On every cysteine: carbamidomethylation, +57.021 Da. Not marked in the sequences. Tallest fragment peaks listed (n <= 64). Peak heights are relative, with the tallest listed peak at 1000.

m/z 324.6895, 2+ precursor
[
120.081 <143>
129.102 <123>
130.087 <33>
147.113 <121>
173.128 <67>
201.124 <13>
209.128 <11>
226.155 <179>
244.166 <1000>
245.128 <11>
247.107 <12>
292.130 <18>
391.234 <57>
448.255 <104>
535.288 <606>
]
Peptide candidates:
1. ISGFPK [85%]
2. LSGFPK [15%]
These differ only by I and L, which have the same mass.
Precursor mass error: +0.3 ppm
Intensity explained: 99%
Bond coverage: 5 of 5
Fragment matches (best match): 244.17 = y2; 535.29 = y5; 226.16 = y2-18; 120.08 = Imm-F; 129.10 = y1-18; 147.11 = y1; 448.26 = y4; 173.13 = a2; 391.23 = y3; 130.09 = y1-17; 292.13 = int(SGF); 201.12 = b2; 245.13 = int(FP)

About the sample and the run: The biological source of the sample is Homo sapiens. The digestion used trypsin. Precursors were fragmented using HCD.